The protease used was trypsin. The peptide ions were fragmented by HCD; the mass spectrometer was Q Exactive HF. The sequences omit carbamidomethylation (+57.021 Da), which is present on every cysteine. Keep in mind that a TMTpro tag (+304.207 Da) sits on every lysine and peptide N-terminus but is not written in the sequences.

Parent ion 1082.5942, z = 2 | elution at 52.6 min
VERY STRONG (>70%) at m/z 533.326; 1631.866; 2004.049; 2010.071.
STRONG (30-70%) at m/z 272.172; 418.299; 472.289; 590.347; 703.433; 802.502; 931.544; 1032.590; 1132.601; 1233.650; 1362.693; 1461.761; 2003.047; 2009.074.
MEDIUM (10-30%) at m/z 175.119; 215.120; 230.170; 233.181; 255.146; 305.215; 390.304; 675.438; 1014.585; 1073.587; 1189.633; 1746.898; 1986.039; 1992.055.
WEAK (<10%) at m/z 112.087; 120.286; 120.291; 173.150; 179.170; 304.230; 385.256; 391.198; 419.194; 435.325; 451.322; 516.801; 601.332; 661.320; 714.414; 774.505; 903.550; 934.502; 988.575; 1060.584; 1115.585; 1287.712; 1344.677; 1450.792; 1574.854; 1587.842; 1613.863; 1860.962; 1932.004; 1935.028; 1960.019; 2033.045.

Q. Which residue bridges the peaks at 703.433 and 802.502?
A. The two peaks differ by 99.069; this matches valine (V), residue mass 99.068.

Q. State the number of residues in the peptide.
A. Number of residues: 17.

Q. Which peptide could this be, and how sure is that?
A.
* LDGLVETPTGYIESLPR (confidence 99%)

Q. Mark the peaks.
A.
m/z 112.087: R-17 immonium
m/z 175.119: y1
m/z 255.146: y2-17
m/z 272.172: y2
m/z 305.215: whole tag
m/z 385.256: y3
m/z 390.304: a1
m/z 418.299: b1
m/z 419.194: int PTGY
m/z 472.289: y4
m/z 533.326: b2
m/z 590.347: b3
m/z 601.332: y5
m/z 661.320: int PTGYIE
m/z 675.438: a4
m/z 703.433: b4
m/z 714.414: y6
m/z 774.505: a5
m/z 802.502: b5
m/z 903.550: a6
m/z 931.544: b6
m/z 934.502: y8
m/z 1014.585: b7-18
m/z 1032.590: b7
m/z 1073.587: prec-18^2
m/z 1115.585: y10-17
m/z 1132.601: y10
m/z 1233.650: y11
m/z 1287.712: b10
m/z 1344.677: y12-18
m/z 1362.693: y12
m/z 1461.761: y13
m/z 1574.854: y14
m/z 1613.863: y15-18
m/z 1631.866: y15
m/z 1746.898: y16

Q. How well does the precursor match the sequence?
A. Calculated m/z: 1082.5947; error: -0.4 ppm.

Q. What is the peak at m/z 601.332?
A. The peak at m/z 601.332 is assigned to y5, which represents the last 5 residues (ESLPR), charge 1+.